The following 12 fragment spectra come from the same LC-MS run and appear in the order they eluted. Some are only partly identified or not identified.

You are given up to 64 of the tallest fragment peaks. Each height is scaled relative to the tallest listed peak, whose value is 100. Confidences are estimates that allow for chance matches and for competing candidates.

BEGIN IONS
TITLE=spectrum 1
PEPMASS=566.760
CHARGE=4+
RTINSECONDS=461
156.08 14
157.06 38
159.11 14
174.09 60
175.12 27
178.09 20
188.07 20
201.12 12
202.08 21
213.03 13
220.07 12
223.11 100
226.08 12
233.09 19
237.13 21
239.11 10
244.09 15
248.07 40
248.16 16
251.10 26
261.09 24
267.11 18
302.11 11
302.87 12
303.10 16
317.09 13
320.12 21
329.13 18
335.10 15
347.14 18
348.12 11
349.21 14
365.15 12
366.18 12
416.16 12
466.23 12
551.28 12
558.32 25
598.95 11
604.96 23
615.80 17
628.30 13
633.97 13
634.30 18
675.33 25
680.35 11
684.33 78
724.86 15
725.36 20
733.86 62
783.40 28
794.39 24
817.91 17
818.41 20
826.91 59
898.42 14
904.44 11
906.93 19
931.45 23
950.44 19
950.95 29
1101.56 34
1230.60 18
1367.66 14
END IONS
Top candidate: NSYSC[Carbamidomethyl]SVVHEGLHNHH[Carbamidomethyl]TTK (unlikely); NSYSC[Carbamidomethyl]SVVHEGLHNH[Carbamidomethyl]HTTK (unlikely)
Too few site-determining ions to place the modification firmly.
Observed mass: 2263.011 Da
Peak labels, taking the likeliest candidate: a2 at 174.09, b2 at 202.08, internal SC[Carbamidomethyl]-CO at 220.07, internal SY-CO at 223.11, internal SY-H2O at 233.09, internal VH at 237.13, internal HE-CO at 239.11, internal SC[Carbamidomethyl] at 248.07, y2 at 248.16, internal SY at 251.10, internal HE at 267.11, internal SC[Carbamidomethyl]S-H2O at 317.09, internal SC[Carbamidomethyl]S at 335.10, b3-H2O at 347.14, b3-NH3 at 348.12, y3 at 349.21, b3 at 365.15, internal VHE at 366.18, y7(2+) at 466.23, y9(2+) at 551.28, y15(3+) at 604.96, y10(2+) at 615.80, y16(3+) at 633.97, y16(3+) M+1 at 634.30, y11-H2O(2+) at 675.33, y5 at 680.35, y11(2+) at 684.33, y12-H2O(2+) at 724.86, y12-NH3(2+) at 725.36, y12(2+) at 733.86, y13(2+) at 783.40, y6 at 794.39, y14-H2O(2+) at 817.91, y14-NH3(2+) at 818.41, y14(2+) at 826.91, y15-NH3(2+) at 898.42, y15(2+) at 906.93, y7 at 931.45, y16(2+) at 950.44, y16(2+) M+1 at 950.95, y9 at 1101.56, y10 at 1230.60, y11 at 1367.66

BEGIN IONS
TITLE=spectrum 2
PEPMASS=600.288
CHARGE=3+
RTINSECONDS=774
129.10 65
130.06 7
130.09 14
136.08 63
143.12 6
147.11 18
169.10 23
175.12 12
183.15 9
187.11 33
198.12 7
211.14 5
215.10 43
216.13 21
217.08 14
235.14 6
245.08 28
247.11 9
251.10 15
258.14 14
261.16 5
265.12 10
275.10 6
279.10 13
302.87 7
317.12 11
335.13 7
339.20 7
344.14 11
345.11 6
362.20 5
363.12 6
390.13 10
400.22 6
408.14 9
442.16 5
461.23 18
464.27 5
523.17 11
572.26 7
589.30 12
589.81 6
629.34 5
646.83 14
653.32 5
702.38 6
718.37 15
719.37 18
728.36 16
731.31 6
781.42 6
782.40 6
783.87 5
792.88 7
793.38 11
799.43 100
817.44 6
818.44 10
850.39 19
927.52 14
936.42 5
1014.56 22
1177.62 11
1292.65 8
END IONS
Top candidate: VDEYDYSKPIQGQQ[Deamidated]K (possible); VDEYDYSKPIQGQ[Deamidated]QK (possible)
Too few site-determining ions to place the modification firmly.
Observed mass: 1797.842 Da
Peak labels, taking the likeliest candidate: y1-H2O at 129.10, y1-NH3 at 130.09, imm(Y) at 136.08, y1 at 147.11, internal PI-CO at 183.15, a2 at 187.11, internal SK-H2O at 198.12, internal PI at 211.14, b2 at 215.10, internal SK at 216.13, internal DE-CO at 217.08, internal DE at 245.08, internal YS at 251.10, y2-H2O at 258.14, internal YD at 279.10, internal PIQ at 339.20, b3 at 344.14, internal DEY-H2O at 390.13, y7(2+) at 400.22, internal DEY at 408.14, internal YDY at 442.16, y4 at 461.23, y8(2+) at 464.27, internal DEYD at 523.17, y5-NH3 at 572.26, y11(2+) at 646.83, internal PIQGQQ[Deamidated] at 653.32, y6 at 702.38, y12(2+) at 728.36, y7-NH3 at 782.40, y13-H2O(2+) at 783.87, y13(2+) at 792.88, y13(2+) M+1 at 793.38, y7 at 799.43, y14(2+) at 850.39, y8 at 927.52, y9 at 1014.56, y10 at 1177.62, y11 at 1292.65

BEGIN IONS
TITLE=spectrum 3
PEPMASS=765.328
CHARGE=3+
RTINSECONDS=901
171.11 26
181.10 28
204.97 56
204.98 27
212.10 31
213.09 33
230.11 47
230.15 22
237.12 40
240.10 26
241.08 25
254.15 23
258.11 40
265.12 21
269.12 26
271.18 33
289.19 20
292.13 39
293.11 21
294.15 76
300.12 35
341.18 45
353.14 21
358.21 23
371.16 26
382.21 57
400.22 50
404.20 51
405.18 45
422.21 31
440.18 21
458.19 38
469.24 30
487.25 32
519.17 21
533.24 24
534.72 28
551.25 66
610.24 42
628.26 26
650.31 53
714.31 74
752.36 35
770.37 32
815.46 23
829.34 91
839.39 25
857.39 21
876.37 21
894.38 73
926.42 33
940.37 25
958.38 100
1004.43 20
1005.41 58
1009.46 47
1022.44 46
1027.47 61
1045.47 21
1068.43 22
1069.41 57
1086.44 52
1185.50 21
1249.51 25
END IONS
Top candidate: LGTQPDSASSTYQEN[Deamidated]YEQM[Oxidation]K (confident)
Chemical formula: C95H144N24O40S
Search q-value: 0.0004
Observed mass: 2292.962 Da
Peak labels: b2 at 171.11, internal TQ-H2O at 212.10, internal PD at 213.09, internal TQ at 230.11, y2-CH4SO at 230.15, internal TY-CO at 237.12, internal QE-H2O at 240.10, b3-H2O at 254.15, internal QE at 258.11, internal TY at 265.12, internal YQ at 292.13, internal YE at 293.11, y2 at 294.15, internal PDS at 300.12, y3-CH4SO at 358.21, internal PDSA at 371.16, b4-H2O at 382.21, b4 at 400.22, y3-H2O at 404.20, y3-NH3 at 405.18, y3 at 422.21, internal PDSAS at 458.19, y4-CH4SO at 487.25, y4-H2O at 533.24, y8-H2O(2+) at 534.72, y4 at 551.25, y5-CH4SO at 650.31, y5 at 714.31, b8-H2O at 752.36, b8 at 770.37, y6 at 829.34, b9-H2O at 839.39, b9 at 857.39, y7-CH4SO at 894.38, b10-H2O at 926.42, y7-H2O at 940.37, y7 at 958.38, y8-CH4SO at 1022.44, b11-H2O at 1027.47, b11 at 1045.47, y8-H2O at 1068.43, y8-NH3 at 1069.41, y8 at 1086.44, y9-CH4SO at 1185.50, y9 at 1249.51

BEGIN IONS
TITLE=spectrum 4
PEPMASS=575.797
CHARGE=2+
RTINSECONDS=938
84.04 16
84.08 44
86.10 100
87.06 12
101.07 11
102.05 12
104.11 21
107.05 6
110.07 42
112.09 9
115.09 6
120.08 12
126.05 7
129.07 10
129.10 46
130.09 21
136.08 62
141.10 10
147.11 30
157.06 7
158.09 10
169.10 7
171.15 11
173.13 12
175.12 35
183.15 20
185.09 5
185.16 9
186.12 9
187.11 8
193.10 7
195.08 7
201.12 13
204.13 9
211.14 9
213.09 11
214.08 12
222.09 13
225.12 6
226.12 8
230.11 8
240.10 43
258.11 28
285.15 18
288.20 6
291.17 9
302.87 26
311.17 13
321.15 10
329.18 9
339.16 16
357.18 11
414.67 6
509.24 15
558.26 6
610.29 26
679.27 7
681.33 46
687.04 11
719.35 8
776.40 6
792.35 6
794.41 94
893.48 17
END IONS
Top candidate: [Acetyl]-NTVIATGGYGR (probable)
Chemical formula: C49H79N15O17
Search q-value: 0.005
Observed mass: 1149.579 Da
Peak labels: imm(L/I) at 86.10, imm(N) at 87.06, imm(R-NH3) at 112.09, a1 at 129.07, imm(Y) at 136.08, b1 at 157.06, y1-NH3 at 158.09, internal TV-CO at 173.13, y1 at 175.12, internal TV at 201.12, a2 at 230.11, b2-H2O at 240.10, b2 at 258.11, a3 at 329.18, b3-H2O at 339.16, b3 at 357.18, y5 at 509.24, y6 at 610.29, y7 at 681.33, y8-H2O at 776.40, y8 at 794.41, y9 at 893.48

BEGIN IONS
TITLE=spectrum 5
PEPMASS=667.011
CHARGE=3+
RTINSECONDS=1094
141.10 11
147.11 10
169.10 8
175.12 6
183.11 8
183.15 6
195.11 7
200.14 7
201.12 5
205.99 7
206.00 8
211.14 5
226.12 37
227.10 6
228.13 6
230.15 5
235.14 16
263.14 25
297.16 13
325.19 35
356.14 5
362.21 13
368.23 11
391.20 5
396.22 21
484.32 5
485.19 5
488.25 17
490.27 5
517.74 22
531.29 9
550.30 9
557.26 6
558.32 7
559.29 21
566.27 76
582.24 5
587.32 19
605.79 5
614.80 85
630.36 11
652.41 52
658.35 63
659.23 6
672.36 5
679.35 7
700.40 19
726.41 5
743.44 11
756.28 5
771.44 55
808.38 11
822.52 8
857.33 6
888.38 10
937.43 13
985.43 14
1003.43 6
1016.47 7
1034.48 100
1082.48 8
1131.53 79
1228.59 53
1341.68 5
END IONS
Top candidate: APQVYVLPPPEEEMTK[Carbamyl]K (probable)
Chemical formula: C90H143N21O28S
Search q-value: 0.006
Observed mass: 1998.011 Da
Peak labels: a2 at 141.10, y1 at 147.11, b2 at 169.10, internal LP-CO at 183.15, internal PP at 195.11, internal QV-CO at 200.14, internal LP at 211.14, internal PQ at 226.12, internal PE at 227.10, internal QV at 228.13, internal VY-CO at 235.14, internal VY at 263.14, b3 at 297.16, internal PQV at 325.19, internal PEE at 356.14, internal VYV at 362.21, a4 at 368.23, internal QVY at 391.20, b4 at 396.22, internal PEEE at 485.19, internal PQVY at 488.25, internal QVYV at 490.27, y8(2+) at 517.74, a5 at 531.29, y4 at 550.30, y9-H2O(2+) at 557.26, b5 at 559.29, y9(2+) at 566.27, internal PPEEE at 582.24, internal PQVYV at 587.32, y10-H2O(2+) at 605.79, y10(2+) at 614.80, a6 at 630.36, b6 at 658.35, y5 at 679.35, internal PQVYVL at 700.40, a7 at 743.44, b7 at 771.44, y6 at 808.38, y7 at 937.43, y8-H2O at 1016.47, y8 at 1034.48, y9 at 1131.53, y10 at 1228.59, y11 at 1341.68

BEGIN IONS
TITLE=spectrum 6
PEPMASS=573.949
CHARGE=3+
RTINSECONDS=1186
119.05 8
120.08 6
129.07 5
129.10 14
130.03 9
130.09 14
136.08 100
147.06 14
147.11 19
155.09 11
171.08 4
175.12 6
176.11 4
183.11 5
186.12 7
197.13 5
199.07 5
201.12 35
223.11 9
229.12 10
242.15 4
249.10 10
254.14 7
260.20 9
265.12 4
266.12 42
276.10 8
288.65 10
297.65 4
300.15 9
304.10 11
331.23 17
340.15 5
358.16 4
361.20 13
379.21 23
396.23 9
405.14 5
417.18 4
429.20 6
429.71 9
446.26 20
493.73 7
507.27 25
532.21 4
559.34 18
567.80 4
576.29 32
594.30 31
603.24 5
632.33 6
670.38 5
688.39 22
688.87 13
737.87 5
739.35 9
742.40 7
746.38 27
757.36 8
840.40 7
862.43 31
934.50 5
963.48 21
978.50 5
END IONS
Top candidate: HQIQSYTC[Propionamide]EIDALK (probable)
Chemical formula: C74H118N20O25S
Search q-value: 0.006
Observed mass: 1718.825 Da
Peak labels: y1-H2O at 129.10, y1-NH3 at 130.09, imm(Y) at 136.08, y1 at 147.11, internal ID-CO at 201.12, internal ID at 229.12, internal QI at 242.15, b2-NH3 at 249.10, b4(2+) at 254.14, y2 at 260.20, internal YT at 265.12, b2 at 266.12, internal TC[Propionamide] at 276.10, b5-H2O(2+) at 288.65, b5(2+) at 297.65, internal IDA at 300.15, internal C[Propionamide]E at 304.10, y3 at 331.23, internal EID-H2O at 340.15, internal EID at 358.16, b3-H2O at 361.20, b3 at 379.21, internal TC[Propionamide]E at 405.14, internal C[Propionamide]EI at 417.18, internal EIDA at 429.20, b7(2+) at 429.71, y4 at 446.26, b4 at 507.27, internal C[Propionamide]EID at 532.21, y5 at 559.34, b5-H2O at 576.29, b5 at 594.30, y6-H2O at 670.38, y6 at 688.39, b6-H2O at 739.35, b6 at 757.36, b7-H2O at 840.40, y7 at 862.43, y8 at 963.48

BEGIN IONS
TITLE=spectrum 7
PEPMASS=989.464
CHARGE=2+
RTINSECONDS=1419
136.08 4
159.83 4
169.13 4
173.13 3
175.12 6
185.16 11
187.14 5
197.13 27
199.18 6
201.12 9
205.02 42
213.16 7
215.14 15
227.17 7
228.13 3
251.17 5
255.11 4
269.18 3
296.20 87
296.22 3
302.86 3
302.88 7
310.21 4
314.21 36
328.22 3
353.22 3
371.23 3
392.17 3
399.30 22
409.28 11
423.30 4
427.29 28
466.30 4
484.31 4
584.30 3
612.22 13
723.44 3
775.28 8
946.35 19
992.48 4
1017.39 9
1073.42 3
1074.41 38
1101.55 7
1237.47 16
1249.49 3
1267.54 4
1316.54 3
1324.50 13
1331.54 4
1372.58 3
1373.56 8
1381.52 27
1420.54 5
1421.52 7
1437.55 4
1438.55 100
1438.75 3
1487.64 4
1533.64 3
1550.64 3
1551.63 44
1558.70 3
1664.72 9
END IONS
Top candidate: ITVIIGGSYGAGNYGM[Dioxidation]C[Carbamidomethyl]GR (probable)
Chemical formula: C83H132N24O28S2
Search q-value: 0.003
Observed mass: 1976.913 Da
Peak labels: imm(Y) at 136.08, internal TV-CO at 173.13, y1 at 175.12, internal VI-CO at 185.16, a2 at 187.14, b2-H2O at 197.13, internal II-CO at 199.18, internal TV at 201.12, internal VI at 213.16, b2 at 215.14, internal II at 227.17, internal IGG at 228.13, b3-H2O at 296.20, b3 at 314.21, y3 at 392.17, a4 at 399.30, b4-H2O at 409.28, b4 at 427.29, y5 at 612.22, b8-H2O at 723.44, y6 at 775.28, y8 at 946.35, y9 at 1017.39, y10 at 1074.41, y11 at 1237.47, y12 at 1324.50, y13 at 1381.52, y14-H2O at 1420.54, y14-NH3 at 1421.52, y14 at 1438.55, y15 at 1551.63, y16 at 1664.72

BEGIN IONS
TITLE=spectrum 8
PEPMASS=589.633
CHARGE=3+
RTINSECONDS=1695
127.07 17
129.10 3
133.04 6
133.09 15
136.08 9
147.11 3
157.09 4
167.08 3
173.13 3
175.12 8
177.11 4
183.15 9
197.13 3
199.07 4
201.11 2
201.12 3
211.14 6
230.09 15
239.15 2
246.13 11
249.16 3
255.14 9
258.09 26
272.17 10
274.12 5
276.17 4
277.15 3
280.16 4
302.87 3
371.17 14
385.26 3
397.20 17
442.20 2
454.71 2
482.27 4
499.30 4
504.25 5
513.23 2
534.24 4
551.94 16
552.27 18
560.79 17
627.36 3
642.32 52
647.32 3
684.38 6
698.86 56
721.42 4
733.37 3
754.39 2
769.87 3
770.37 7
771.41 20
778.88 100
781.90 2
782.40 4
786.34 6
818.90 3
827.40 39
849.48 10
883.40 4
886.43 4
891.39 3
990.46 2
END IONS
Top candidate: LPC[Carbamidomethyl]IYLVDSGGANLPR with a sodium ion in place of a proton (+21.982 Da) (unlocalised) (probable)
Observed mass: 1765.877 Da
Peak labels: imm(C(cam)) at 133.04, imm(Y) at 136.08, y1 at 175.12, a2 at 183.15, b2 at 211.14, internal PC[Carbamidomethyl]-CO at 230.09, internal C[Carbamidomethyl]I-CO at 246.13, internal IY-CO at 249.16, y2-NH3 at 255.14, internal PC[Carbamidomethyl] at 258.09, y2 at 272.17, internal C[Carbamidomethyl]I at 274.12, internal IY at 277.15, b3 at 371.17, y3 at 385.26, y9(2+) at 454.71, y4-NH3 at 482.27, y4 at 499.30, y10(2+) at 504.25, internal YLVD[Cation:Na] at 513.23, internal PC[Carbamidomethyl]IY at 534.24, y15(3+) at 551.94, y11-NH3(2+) at 552.27, y11(2+) at 560.79, y6 at 627.36, y12(2+) at 642.32, b5 at 647.32, y7 at 684.38, y13(2+) at 698.86, y14-H2O(2+) at 769.87, y14-NH3(2+) at 770.37, y8 at 771.41, y14(2+) at 778.88, y15-NH3(2+) at 818.90, y15(2+) at 827.40, y9-NH3 at 891.39, y10-NH3 at 990.46

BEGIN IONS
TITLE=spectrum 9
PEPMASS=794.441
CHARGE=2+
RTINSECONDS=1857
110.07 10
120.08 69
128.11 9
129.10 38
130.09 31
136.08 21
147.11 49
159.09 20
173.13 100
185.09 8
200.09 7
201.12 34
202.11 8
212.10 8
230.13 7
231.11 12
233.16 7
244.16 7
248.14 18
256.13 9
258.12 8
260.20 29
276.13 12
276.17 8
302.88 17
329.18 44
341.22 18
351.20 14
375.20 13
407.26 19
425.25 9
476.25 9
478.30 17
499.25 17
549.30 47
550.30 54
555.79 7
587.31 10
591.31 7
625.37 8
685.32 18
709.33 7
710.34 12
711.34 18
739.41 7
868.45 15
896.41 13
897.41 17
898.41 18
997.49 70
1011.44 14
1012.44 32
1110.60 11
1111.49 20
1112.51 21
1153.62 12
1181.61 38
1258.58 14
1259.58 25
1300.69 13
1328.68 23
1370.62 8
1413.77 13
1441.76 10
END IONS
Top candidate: [Delta:H(2)C(2)]-RIESLNEEIAFLK (unlikely)
Observed mass: 1586.867 Da
Peak labels: imm(F) at 120.08, y1-H2O at 129.10, y1-NH3 at 130.09, y1 at 147.11, y2 at 260.20, y3 at 407.26, b3 at 425.25, y4 at 478.30, b8(2+) at 499.25, b9(2+) at 555.79, b10(2+) at 591.31, b5 at 625.37, b6 at 739.41, b7 at 868.45, b8 at 997.49, a10 at 1153.62, b10 at 1181.61, a11 at 1300.69, b11 at 1328.68, a12 at 1413.77, b12 at 1441.76

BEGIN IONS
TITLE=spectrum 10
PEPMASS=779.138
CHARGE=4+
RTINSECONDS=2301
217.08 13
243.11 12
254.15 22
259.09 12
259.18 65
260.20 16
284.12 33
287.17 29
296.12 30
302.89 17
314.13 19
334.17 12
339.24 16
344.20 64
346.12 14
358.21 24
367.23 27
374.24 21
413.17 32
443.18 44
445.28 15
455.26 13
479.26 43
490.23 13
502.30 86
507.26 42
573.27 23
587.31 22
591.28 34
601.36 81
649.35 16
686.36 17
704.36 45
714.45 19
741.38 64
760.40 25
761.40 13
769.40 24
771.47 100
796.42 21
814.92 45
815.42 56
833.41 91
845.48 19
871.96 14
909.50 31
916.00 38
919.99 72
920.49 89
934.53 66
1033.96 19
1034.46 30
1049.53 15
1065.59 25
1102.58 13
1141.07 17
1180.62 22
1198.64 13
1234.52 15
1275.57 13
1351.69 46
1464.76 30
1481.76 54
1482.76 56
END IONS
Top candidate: KM[Oxidation]DVTIEPSEEPLFPADELYGIVGANLK with a sodium ion in place of a proton (+21.982 Da) (unlocalised) (probable)
Observed mass: 3112.523 Da
Peak labels: internal SE at 217.08, internal GAN at 243.11, internal EE at 259.09, y2 at 260.20, internal PAD at 284.12, internal EPS-H2O at 296.12, internal EPS at 314.13, internal LYG at 334.17, internal SEE at 346.12, internal PLF at 358.21, y3 at 374.24, internal EPSE at 443.18, y4 at 445.28, b4 at 490.23, y5 at 502.30, b5-H2O at 573.27, b5 at 591.28, y6 at 601.36, b6-H2O at 686.36, b6 at 704.36, y7 at 714.45, y14(2+) at 741.38, b7-CH4SO at 769.40, y8 at 771.47, y15(2+) at 814.92, y15(2+) M+1 at 815.42, b7 at 833.41, y17(2+) at 919.99, y17(2+) M+1 at 920.49, y9 at 934.53, b18(2+) at 1033.96, b18(2+) M+1 at 1034.46, y21(2+) at 1141.07, y11-H2O at 1180.62, y11 at 1198.64, b11 at 1275.57, y14 at 1481.76, y14 M+1 at 1482.76

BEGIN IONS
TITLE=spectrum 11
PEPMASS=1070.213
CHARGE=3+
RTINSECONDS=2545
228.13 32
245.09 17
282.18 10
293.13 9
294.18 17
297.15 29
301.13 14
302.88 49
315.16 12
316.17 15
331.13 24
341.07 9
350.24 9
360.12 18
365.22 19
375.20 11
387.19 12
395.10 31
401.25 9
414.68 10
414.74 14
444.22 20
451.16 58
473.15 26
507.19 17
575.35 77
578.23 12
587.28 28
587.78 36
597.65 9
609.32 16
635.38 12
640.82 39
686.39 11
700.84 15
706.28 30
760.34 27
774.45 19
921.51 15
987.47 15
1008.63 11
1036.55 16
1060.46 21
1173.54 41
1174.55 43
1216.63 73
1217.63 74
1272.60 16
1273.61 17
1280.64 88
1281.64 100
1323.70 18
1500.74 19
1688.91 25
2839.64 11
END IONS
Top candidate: NIPAFQGC[Carbamidomethyl]VWNLVINSIPM[Oxidation]DFAQPIAFK selected as M+2 (likely); NIPAFQGC[Carbamidomethyl]VWNLVINSIP[Oxidation]MDFAQPIAFK selected as M+2 (unlikely)
Too few site-determining ions to place the modification firmly.
Observed mass: 3207.617 Da (M+2 peak)
Peak labels, taking the likeliest candidate: b2 at 228.13, internal IPA at 282.18, y2 at 294.18, internal AQP at 297.15, internal INS at 315.16, internal PAF at 316.17, internal PM[Oxidation]D at 360.12, y3 at 365.22, internal PAFQ at 444.22, internal PM[Oxidation]DF at 507.19, y5 at 575.35, internal PM[Oxidation]DFA at 578.23, y11(2+) at 640.82, y6-NH3 at 686.39, internal PM[Oxidation]DFAQ at 706.28, y7 at 774.45, y8 at 921.51, b9 at 987.47, y9 at 1036.55, b10 at 1173.54, b10 M+1 at 1174.55, y11-CH4SO at 1216.63, y11-CH4SO M+1 at 1217.63, y11 at 1280.64, y11 M+1 at 1281.64

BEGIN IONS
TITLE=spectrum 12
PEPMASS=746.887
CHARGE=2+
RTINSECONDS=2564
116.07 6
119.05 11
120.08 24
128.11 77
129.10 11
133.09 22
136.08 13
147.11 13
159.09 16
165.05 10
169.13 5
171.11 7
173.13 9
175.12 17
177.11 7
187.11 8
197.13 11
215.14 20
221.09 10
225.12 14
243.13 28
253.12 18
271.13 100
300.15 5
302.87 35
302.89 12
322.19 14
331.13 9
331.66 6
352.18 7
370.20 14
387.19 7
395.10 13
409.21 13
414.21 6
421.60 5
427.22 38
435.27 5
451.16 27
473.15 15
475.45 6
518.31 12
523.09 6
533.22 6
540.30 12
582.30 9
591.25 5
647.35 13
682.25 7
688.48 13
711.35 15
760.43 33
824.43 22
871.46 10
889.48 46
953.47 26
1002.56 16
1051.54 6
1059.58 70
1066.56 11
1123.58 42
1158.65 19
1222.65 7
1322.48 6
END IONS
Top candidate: [Acetyl]-LDVGLELEM[Oxidation]LFR (probable)
Chemical formula: C67H109N15O21S
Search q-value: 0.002
Observed mass: 1491.759 Da
Peak labels: imm(F) at 120.08, a1 at 128.11, internal GL at 171.11, y1 at 175.12, a2 at 243.13, b2-H2O at 253.12, b2 at 271.13, internal GLE at 300.15, y2 at 322.19, b3-H2O at 352.18, b3 at 370.20, b4-H2O at 409.21, b4 at 427.22, y3 at 435.27, y4-CH4SO at 518.31, b5 at 540.30, y4 at 582.30, y5-CH4SO at 647.35, y5 at 711.35, y6-CH4SO at 760.43, y6 at 824.43, y7-CH4SO at 889.48, y7 at 953.47, y8-CH4SO at 1002.56, y9-CH4SO at 1059.58, y8 at 1066.56, y9 at 1123.58, y10-CH4SO at 1158.65, y10 at 1222.65

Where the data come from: Species: Mus musculus. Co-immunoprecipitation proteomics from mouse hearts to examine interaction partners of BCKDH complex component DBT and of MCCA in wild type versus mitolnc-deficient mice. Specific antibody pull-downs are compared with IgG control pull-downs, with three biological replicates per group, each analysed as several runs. The peptides come from proteins digested with trypsin. Acquisition: HCD on Q Exactive.